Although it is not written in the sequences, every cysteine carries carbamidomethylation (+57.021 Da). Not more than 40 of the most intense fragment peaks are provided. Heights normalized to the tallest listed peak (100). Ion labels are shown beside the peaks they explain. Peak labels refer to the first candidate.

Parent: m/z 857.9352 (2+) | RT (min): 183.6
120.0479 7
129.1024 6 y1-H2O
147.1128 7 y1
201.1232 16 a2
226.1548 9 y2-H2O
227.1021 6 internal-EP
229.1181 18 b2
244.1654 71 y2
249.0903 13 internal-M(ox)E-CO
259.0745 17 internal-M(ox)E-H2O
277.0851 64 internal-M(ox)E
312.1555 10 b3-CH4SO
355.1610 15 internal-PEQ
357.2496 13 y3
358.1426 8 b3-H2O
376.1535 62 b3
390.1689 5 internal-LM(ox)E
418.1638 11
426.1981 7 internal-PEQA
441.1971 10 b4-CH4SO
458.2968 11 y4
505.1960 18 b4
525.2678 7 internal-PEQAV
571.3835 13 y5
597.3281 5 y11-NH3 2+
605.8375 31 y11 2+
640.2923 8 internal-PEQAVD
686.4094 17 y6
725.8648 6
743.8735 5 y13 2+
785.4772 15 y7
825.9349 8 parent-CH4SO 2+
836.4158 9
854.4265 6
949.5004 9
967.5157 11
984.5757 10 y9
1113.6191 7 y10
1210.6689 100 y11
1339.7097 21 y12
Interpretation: DLM(ox)EPEQAVDLTLPK, probability 99%
Formula: C74H123N17O27S
Precursor mass error: +3.7 ppm
Bond coverage: 12 of 14
Organism: Homo sapiens
Measured neutral mass: 1713.856 Da

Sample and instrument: Biological source: Homo sapiens. Acquired with HCD fragmentation.